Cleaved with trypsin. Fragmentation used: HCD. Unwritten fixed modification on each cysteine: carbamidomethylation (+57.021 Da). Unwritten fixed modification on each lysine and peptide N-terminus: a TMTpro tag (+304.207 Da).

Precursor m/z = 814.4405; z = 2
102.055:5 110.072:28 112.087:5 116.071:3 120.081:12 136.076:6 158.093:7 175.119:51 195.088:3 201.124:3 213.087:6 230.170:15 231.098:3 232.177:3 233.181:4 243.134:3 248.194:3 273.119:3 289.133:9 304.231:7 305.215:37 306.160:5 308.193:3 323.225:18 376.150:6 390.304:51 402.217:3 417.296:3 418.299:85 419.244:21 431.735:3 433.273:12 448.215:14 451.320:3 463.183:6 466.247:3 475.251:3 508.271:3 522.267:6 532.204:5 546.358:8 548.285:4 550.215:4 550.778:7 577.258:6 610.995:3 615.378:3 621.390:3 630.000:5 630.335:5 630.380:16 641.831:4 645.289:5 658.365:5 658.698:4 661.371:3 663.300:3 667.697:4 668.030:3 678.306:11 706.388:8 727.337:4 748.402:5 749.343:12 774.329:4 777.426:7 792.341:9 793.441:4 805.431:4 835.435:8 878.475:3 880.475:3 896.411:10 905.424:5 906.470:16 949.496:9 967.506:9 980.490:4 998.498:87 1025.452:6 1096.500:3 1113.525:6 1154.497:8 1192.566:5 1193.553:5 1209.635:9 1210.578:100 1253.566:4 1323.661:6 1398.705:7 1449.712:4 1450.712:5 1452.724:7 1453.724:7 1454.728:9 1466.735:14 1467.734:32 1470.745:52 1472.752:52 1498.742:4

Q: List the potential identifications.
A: LPDYSSIEIMR [0.99]

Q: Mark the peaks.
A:
immonium E	102.055
immonium R-NH3	112.087
immonium Y	136.076
y1-NH3	158.093
y1	175.119
SI internal	201.124
PD internal	213.087
IE internal	243.134
y2-NH3	289.133
tag ion	305.215
y2	306.160
PDY internal	376.150
a1	390.304
y3-NH3	402.217
b1	418.299
y3	419.244
PDYS internal	463.183
y4	548.285
PDYSS internal	550.215
b3	630.380
y5	661.371
PDYSSI internal	663.300
y6	748.402
b4	793.441
prec-H2O 2+	805.431
y7	835.435
b5	880.475
b6-H2O	949.496
b6	967.506
y8-H2O	980.490
y8	998.498
y9-NH3	1096.500
y9	1113.525
y10-H2O	1192.566
y10-NH3	1193.553
b8	1209.635
y10	1210.578

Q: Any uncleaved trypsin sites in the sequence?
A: None were missed.

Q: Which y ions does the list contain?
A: y1, y2, y3, y4, y5, y6, y7, y8, y9 and y10.